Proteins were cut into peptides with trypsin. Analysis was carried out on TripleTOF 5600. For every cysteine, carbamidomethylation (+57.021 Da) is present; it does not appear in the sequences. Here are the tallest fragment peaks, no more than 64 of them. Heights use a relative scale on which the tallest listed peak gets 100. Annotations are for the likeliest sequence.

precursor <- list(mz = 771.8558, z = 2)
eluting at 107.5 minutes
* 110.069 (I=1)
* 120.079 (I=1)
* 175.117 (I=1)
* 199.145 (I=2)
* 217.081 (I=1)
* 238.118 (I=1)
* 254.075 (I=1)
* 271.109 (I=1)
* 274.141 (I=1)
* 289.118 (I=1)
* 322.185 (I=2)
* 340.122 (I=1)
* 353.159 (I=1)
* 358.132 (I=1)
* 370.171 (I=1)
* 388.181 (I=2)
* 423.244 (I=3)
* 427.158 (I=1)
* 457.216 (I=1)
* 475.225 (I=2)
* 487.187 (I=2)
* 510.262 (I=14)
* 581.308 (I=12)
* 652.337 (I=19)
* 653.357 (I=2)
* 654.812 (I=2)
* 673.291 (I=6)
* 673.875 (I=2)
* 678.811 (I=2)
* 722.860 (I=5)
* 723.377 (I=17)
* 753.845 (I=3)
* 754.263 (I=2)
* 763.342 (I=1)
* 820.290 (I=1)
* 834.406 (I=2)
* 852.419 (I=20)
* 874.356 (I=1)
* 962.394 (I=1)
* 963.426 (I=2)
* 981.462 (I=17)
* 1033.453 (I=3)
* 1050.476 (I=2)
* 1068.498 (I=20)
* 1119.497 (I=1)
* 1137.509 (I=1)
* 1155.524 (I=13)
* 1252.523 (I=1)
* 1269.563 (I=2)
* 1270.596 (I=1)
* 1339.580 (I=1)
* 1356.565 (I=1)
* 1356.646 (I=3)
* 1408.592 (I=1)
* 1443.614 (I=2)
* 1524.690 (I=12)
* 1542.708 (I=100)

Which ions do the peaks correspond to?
[(120.079, "immonium F"), (175.117, "y1"), (217.081, "internal SE"), (274.141, "b3"), (322.185, "y2"), (370.171, "b4-H2O"), (388.181, "b4"), (510.262, "y4"), (581.308, "y5"), (652.337, "y6"), (673.291, "b7-H2O"), (678.811, "y13^2+"), (723.377, "y7"), (763.342, "p-NH3^2+"), (834.406, "y8-H2O"), (852.419, "y8"), (874.356, "b9-NH3"), (962.394, "b10"), (981.462, "y9"), (1033.453, "b11"), (1050.476, "y10-H2O"), (1068.498, "y10"), (1137.509, "y11-H2O"), (1155.524, "y11"), (1252.523, "y12-NH3"), (1269.563, "y12"), (1339.580, "y13-NH3"), (1443.614, "y14"), (1542.708, "p")]

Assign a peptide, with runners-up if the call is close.
1) VSSNSSEEAAASTFR: 0.99

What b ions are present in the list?
b3, b4, b10 and b11.

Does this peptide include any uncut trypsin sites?
No site was missed.

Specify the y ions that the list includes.
y1, y2, y4, y5, y6, y7, y8, y9, y10, y11, y12, y13 and y14.

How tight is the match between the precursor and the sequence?
Theoretical m/z = 771.8552, thus error = +0.8 ppm.